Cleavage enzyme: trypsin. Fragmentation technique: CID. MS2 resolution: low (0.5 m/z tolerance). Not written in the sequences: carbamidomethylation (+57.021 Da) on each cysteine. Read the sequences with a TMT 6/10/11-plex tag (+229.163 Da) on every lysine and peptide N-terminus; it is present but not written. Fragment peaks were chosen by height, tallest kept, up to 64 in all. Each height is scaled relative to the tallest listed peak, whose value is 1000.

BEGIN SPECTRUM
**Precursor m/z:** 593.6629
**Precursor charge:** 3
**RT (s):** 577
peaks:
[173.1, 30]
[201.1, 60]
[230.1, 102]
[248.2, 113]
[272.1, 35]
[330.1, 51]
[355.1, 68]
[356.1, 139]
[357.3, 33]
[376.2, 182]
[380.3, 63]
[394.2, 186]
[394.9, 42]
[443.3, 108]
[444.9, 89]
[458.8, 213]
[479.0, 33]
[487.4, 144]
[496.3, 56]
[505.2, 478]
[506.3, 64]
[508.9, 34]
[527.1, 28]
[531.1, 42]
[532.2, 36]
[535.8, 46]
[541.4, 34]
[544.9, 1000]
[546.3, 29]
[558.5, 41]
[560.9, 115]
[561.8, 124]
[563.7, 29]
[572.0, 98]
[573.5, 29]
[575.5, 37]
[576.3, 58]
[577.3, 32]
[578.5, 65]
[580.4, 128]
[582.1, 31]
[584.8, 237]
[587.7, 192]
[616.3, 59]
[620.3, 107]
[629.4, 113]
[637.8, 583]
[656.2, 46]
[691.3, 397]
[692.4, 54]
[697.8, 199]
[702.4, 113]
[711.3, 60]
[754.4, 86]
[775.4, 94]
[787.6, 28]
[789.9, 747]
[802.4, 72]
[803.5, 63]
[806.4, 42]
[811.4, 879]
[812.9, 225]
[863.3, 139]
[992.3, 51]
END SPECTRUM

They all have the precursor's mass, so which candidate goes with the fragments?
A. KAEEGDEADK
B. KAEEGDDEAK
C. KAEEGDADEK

KAEEGDADEK, option C. b and y ions with a match: 15 for A, 16 for B and 19 for C.

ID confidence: very high, 99%
Assigned peaks: {"b6^2+": 544.9, "b8^2+": 637.8, "y2": 505.2, "y4": 691.3, "b4^2+": 458.8, "b3^2+": 394.2, "y1": 376.2, "b5^2+": 487.4, "y6": 863.3, "b7^2+": 580.4, "b9^2+": 702.4, "y3": 620.3, "y2 iso1": 506.3, "y4 iso1": 692.4, "y7": 992.3, "y5": 806.4}